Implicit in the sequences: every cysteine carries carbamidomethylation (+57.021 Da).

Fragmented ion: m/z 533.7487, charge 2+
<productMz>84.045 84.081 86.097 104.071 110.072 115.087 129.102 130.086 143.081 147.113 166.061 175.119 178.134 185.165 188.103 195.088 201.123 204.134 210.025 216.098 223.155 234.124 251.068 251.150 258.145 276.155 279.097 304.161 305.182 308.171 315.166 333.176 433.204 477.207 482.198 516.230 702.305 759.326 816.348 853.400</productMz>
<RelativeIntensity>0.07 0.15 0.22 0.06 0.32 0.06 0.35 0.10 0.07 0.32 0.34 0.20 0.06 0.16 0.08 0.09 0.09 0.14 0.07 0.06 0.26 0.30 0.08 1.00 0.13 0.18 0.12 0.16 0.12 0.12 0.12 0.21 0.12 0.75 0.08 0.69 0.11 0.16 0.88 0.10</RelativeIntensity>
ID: LHGGPGDEER
Match confidence: almost certain, 99%
Modifications: none
Molecular formula: C43H67N15O17
Share of listed intensity explained: 51%
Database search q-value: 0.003
Protein match: Superoxide dismutase copper/zinc binding domain-containing protein (PLOB_00032396, A0ABN8P1B3)
Precursor neutral mass: 1065.483 Da
Fragment ions: 251.150 b2, 816.348 y8, 477.207 y9^2, 110.072 imm(H), 223.155 a2, 86.097 imm(L/I), 175.119 y1, 304.161 y2, 759.326 y7, 308.171 b3, 433.204 y3, 702.305 y6, 195.088 int HG, 84.045 imm(E-H2O)

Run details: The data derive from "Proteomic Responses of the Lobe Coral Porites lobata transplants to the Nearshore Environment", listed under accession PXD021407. The sample analysed here came from Porites lobata. Protease: trypsin. Instrument used: Q Exactive. Fragmentation used: HCD.